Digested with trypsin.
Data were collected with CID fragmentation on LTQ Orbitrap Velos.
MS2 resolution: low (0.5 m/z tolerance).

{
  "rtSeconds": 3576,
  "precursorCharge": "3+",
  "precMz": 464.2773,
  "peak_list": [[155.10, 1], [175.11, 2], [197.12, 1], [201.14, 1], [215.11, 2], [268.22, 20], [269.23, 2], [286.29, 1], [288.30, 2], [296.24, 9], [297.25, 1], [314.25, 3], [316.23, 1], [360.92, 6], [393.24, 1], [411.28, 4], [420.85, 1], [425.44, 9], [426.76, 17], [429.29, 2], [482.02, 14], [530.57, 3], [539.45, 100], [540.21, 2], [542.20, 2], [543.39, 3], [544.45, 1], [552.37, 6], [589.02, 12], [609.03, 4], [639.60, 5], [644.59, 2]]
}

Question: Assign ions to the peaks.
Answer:
- y1 +R, 175.11
- y2 +L, 288.30
- y3(2+) +K(+304.21), 360.92
- y4(2+) +E, 425.44
- y5(2+) +L, 482.02
- y6(2+) +D, 539.45
- y7(2+) +V, 589.02
- y8(2+) +T, 639.60
- y8(3+), 426.76
- b3 +(+42.01)-ATV, 314.25
- b4 +D, 429.29
- b5 +L, 542.20
- b7(2+) +EK(+304.21), 552.37
- b8(2+) +L, 609.03
- b3-H2O, 296.24
- b4-H2O, 411.28
- b7-H2O(2+), 543.39

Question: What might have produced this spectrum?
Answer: (+42.01)-ATVDLEK(+304.21)LR
Posterior probability: 0.99

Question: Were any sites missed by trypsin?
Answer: Yes: after K7 (1 in all).